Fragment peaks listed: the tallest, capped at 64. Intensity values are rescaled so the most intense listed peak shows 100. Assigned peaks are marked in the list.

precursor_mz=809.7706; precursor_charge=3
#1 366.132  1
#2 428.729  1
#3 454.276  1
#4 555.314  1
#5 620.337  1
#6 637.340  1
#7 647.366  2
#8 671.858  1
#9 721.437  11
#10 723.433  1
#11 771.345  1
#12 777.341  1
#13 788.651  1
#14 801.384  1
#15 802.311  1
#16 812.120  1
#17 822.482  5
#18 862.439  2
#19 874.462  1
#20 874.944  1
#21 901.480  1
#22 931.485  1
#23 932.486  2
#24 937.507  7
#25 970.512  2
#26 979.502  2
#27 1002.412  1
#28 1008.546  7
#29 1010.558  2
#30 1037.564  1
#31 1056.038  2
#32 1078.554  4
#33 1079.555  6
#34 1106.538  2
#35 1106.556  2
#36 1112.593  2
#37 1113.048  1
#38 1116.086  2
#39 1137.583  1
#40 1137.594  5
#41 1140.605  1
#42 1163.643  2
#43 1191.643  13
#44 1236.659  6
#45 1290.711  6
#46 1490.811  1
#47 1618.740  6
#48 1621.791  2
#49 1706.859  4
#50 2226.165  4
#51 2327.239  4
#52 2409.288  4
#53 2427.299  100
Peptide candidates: not identified
Precursor neutral mass: 2426.290 Da

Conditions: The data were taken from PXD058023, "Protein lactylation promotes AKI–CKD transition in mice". Taxonomy: Mus musculus. Sample conditions: material: kidney. Cleaved with trypsin. The data come from timsTOF Pro. Fragment m/z values are singly charged equivalents where a charge could be assigned, and as recorded otherwise.